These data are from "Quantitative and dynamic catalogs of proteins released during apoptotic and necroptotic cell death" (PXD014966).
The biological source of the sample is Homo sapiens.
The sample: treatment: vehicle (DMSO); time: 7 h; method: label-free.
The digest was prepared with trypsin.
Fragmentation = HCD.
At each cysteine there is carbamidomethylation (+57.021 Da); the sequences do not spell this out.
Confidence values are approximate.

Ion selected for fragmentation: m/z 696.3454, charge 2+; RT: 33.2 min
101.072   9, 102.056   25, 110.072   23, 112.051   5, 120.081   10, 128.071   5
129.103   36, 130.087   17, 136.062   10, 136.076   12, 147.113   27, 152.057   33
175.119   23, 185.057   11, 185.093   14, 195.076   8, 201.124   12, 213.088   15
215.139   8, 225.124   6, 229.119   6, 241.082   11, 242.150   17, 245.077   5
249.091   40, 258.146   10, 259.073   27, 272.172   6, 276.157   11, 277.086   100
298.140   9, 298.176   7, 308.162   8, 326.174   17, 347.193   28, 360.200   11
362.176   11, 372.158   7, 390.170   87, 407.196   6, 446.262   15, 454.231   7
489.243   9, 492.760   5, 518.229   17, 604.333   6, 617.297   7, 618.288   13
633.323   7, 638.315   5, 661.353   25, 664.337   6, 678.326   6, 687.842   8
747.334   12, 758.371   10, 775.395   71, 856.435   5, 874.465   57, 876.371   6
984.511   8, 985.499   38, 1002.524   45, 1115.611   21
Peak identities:
277.086	b2
390.170	b3
775.395	y8
874.465	y9
1002.524	y10
249.091	a2
985.499	y10-NH3
129.103	y1-H2O
347.193	y3
147.113	y1
259.073	b2-H2O
102.056	immonium E
661.353	y7
1115.611	y11
326.174	b3-CH4SO
130.087	y1-NH3
242.150	IQ internal
518.229	b4
213.088	b2-CH4SO
446.262	y4
201.124	TV internal
362.176	a3
276.157	y2
258.146	y2-H2O
758.371	y8-NH3
101.072	immonium Q
984.511	y10-H2O
372.158	b3-H2O
617.297	b5
454.231	b4-CH4SO
604.333	y6
492.760	y10-H2O²⁺
Assignment: M[Oxidation]EIQVNGGTVAEK
Conf.: 99%
Elemental formula: C57H98N16O22S
Explained intensity: 73%
Backbone bonds with an ion: 10 of 12
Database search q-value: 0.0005
Protein: Large ribosomal subunit protein uL3 (RPL3, P39023)
Precursor neutral mass: 1390.676 Da
Order taken from the database: M1-E2, G8-T9